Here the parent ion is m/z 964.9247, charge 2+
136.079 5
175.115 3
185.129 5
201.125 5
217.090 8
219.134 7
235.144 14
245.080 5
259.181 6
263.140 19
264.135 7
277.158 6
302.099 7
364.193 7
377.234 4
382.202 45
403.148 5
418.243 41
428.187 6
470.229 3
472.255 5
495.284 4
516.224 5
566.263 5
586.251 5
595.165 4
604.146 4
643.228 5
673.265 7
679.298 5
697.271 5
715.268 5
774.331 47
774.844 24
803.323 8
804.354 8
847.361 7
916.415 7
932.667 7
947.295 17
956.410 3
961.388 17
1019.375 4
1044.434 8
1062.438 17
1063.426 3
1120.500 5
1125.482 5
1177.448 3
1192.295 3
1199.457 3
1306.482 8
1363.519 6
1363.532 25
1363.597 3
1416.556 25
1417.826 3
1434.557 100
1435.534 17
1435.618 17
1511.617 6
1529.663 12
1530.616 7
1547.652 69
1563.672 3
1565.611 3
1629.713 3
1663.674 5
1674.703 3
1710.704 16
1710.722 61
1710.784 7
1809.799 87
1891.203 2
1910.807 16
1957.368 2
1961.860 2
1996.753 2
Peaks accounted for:
219.134 → y2 +VT
382.202 → y3 +Y
495.284 → y4 +I
586.251 → b7
961.388 → b10 +EM[+15.9949]V
1062.438 → b11 +T
1177.448 → b12 +D
1363.532 → b14 +EG
1434.557 → b15 +A
1547.652 → b16 +I
1710.722 → b17 +Y
1809.799 → b18 +V
201.125 → y2-18
364.193 → y3-18
697.271 → b8-18
1044.434 → b11-18
1416.556 → b15-18
1529.663 → b16-18
956.410 → precursor-17^2
185.129 → int. AI
235.144 → int. YV-28
263.140 → int. YV
302.099 → int. DEG
403.148 → int. DSAE
136.079 → Y immonium
Best match: GTGPDSAEM[+15.9949]VTDEGAIYVT (secure)
Modified residues: oxidation on M9
Calculated mass: 1927.8357 Da
Share of listed intensity explained: 58%
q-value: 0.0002

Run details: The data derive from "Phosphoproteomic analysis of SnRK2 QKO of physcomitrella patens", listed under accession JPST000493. Proteins were proteolysed with trypsin. Which instrument? TripleTOF 5600.